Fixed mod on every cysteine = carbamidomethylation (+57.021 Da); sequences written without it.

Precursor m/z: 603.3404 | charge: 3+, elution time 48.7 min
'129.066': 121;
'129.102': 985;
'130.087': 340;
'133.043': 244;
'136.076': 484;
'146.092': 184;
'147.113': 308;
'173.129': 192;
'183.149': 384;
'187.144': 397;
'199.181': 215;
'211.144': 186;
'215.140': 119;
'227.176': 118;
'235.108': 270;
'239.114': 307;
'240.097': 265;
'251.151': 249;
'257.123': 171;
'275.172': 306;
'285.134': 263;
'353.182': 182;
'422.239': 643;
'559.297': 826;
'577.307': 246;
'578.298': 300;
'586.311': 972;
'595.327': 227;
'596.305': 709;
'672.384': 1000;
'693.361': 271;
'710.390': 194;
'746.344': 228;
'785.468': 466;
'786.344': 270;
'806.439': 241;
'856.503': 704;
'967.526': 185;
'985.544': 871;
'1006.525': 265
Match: QQLKDPIEAILHFGAK [0.99]
Modified residues: none
Theoretical neutral mass: 1806.9992 Da
Mass error: +0.1 ppm
Intensity explained: 74%
Bond coverage: 10 of 15
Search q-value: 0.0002
Residues the ladder does not order: L3-P6, G14-A15
Identified fragments:
'129.066': 121 internal GA;
'129.102': 985 y1-H2O+;
'130.087': 340 y1-NH3+;
'133.043': 244 none;
'136.076': 484 none;
'146.092': 184 none;
'147.113': 308 y1+;
'173.129': 192 none;
'183.149': 384 internal PI-CO;
'187.144': 397 none;
'199.181': 215 internal IL-CO;
'211.144': 186 internal PI;
'215.140': 119 none;
'227.176': 118 internal IL;
'235.108': 270 none;
'239.114': 307 b2-H2O+;
'240.097': 265 b2-NH3+;
'251.151': 249 internal LH;
'257.123': 171 b2+;
'275.172': 306 y3+;
'285.134': 263 internal HF;
'353.182': 182 b3-NH3+;
'422.239': 643 y4+;
'559.297': 826 y5+;
'577.307': 246 none;
'578.298': 300 none;
'586.311': 972 none;
'595.327': 227 b5-H2O+;
'596.305': 709 b5-NH3+;
'672.384': 1000 y6+;
'693.361': 271 b6-NH3+;
'710.390': 194 b6+;
'746.344': 228 none;
'785.468': 466 y7+;
'786.344': 270 none;
'806.439': 241 b7-NH3+;
'856.503': 704 y8+;
'967.526': 185 y9-H2O+;
'985.544': 871 y9+;
'1006.525': 265 b9-NH3+

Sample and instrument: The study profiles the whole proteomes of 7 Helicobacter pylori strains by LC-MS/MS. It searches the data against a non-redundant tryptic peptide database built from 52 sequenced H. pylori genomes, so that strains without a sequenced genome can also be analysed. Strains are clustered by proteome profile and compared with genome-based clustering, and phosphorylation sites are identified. Experimental condition: organism: Helicobacter pylori. The proteins had been digested by trypsin.